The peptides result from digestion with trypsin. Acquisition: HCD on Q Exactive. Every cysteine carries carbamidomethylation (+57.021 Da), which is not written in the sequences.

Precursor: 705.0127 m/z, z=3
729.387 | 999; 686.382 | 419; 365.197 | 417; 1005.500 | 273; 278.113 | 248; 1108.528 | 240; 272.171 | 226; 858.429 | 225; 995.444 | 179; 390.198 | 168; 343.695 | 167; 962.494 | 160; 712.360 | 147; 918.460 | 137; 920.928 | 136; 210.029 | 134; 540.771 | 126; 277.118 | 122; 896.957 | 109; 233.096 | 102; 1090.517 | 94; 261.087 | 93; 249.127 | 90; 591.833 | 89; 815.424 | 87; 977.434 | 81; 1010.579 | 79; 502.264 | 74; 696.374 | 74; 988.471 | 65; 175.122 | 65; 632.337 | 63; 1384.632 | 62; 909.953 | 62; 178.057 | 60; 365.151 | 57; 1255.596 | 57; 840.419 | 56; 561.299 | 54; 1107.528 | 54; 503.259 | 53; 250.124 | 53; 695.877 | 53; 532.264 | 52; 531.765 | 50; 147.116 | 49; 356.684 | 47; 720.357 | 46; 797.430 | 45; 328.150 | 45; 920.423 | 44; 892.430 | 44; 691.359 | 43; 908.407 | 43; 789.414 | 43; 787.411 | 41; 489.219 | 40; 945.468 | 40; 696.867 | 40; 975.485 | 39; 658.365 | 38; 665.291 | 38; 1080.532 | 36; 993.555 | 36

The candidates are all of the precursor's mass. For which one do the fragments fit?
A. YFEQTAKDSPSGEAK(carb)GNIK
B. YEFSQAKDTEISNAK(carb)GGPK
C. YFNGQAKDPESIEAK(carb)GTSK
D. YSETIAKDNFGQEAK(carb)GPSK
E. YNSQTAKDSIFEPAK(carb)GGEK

Answer: E
Matched b and y fragment ions: 1 for A, 1 for B, 1 for C, 1 for D and 18 for E.

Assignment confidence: 90%
Fragment assignments: 261.087 b2-NH3, 277.118 internal FE, 278.113 b2, 356.684 y7-NH3^2, 365.151 b3, 365.197 y7^2, 390.198 y4, 489.219 b9-H2O^2, 503.259 y9^2, 561.299 y5, 632.337 y6, 665.291 b6, 712.360 y7-NH3, 729.387 y7, 840.419 y8-H2O, 858.429 y8, 908.407 b8, 909.953 y17-NH3^2, 918.460 y17^2, 975.485 y18^2, 977.434 b9-H2O, 988.471 y9-NH3, 995.444 b9, 1005.500 y9, 1080.532 a10, 1090.517 b10-H2O, 1108.528 b10, 1255.596 b11, 1384.632 b12